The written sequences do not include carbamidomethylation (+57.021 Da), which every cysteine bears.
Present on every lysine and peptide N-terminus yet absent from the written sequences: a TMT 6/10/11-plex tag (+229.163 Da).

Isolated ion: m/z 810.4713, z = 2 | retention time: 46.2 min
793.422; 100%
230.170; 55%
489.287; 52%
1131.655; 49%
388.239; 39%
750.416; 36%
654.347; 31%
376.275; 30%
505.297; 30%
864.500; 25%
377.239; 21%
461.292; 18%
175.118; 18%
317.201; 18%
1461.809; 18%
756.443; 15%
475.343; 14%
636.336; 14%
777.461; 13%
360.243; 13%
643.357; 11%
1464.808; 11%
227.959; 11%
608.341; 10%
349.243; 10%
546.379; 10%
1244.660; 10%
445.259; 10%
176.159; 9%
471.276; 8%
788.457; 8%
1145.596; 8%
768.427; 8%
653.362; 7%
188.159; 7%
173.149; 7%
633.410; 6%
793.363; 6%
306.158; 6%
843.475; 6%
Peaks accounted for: [(376.28, "y_1"), (475.34, "y_2"), (546.38, "y_3"), (633.41, "y_4"), (777.46, "y_6"), (864.50, "y_7"), (1131.66, "y_10"), (317.20, "b_1"), (388.24, "b_2"), (489.29, "b_3"), (643.36, "b_5"), (756.44, "b_6"), (843.48, "b_7"), (1145.60, "b_11"), (1244.66, "b_12"), (608.34, "y_11-NH3^2"), (471.28, "b_3-H2O"), (360.24, "a_2"), (461.29, "a_3"), (230.17, "tag ion")]
Peptide: SATPGISGSSAVK, probability 0.99
Theoretical neutral mass: 1618.9296 Da; Share of listed intensity explained: 53%; Bonds covered: 10 of 12; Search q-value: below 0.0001; From protein: Lamin-C (LamC, Q03427); Protein positions: 441-453; Residues the ladder does not order: P4-G5, G8-S9

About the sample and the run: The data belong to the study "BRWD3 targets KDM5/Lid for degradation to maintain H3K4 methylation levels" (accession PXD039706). In terms of species, the sample is from Drosophila melanogaster. Experimental condition: material: embryos; time: 18-24 h after egg laying; extract: anti-HA immunoprecipitation; mixed conditions: BRWD3-HA IP and Oregon-R control IP, 3 replicates each. Enzyme: trypsin. MS/MS on Orbitrap Fusion, fragmentation by HCD.